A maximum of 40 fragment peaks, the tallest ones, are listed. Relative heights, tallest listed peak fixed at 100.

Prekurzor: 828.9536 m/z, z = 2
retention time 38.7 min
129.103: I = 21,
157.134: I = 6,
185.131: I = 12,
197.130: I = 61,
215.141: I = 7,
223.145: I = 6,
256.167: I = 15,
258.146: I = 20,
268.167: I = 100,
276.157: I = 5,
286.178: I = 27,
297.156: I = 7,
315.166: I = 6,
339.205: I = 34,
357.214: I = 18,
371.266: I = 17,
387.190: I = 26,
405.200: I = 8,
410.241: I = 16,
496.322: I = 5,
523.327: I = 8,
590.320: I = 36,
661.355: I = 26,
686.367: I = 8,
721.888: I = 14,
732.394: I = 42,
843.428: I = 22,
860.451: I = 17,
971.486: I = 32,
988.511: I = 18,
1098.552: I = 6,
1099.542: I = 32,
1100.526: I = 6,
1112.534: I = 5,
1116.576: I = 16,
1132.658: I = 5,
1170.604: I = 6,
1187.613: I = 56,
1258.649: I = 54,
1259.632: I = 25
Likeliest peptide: LTALAAQQQAAGKEEK [99%]
Calculated mass: 1655.8842 Da
Error: +5.1 ppm
Share of listed intensity explained: 85%
Bonds covered: 12 of 15
From protein: Synapse-associated protein 1 (SYAP1, Q96A49)
Protein positions: 215-230
Organism: Homo sapiens
Precursor neutral mass: 1655.893 Da
Order not fixed by the main ion series: L1-T2, G12-K13, E15-K16
Fragment matches: 268.167 b3-H2O | 197.130 b2-H2O | 1187.613 y11 | 1258.649 y12 | 732.394 y7 | 590.320 y5 | 1099.542 y10-NH3 | 971.486 y9-NH3 | 286.178 b3 | 661.355 y6 | 387.190 y3-H2O | 843.428 y8-NH3 | 129.103 y1-H2O | 258.146 y2-H2O | 357.214 internal TALA | 988.511 y9 | 860.451 y8 | 1116.576 y10 | 256.167 internal ALA | 721.888 y14++ | 185.131 internal AL | 686.367 y13++ | 405.200 y3 | 523.327 b6-H2O | 215.141 b2 | 297.156 internal GKE-H2O | 1098.552 y10-H2O | 157.134 internal AL-CO | 315.166 internal GKE | 276.157 y2

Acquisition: The analysed material came from Homo sapiens. Acquired with HCD fragmentation.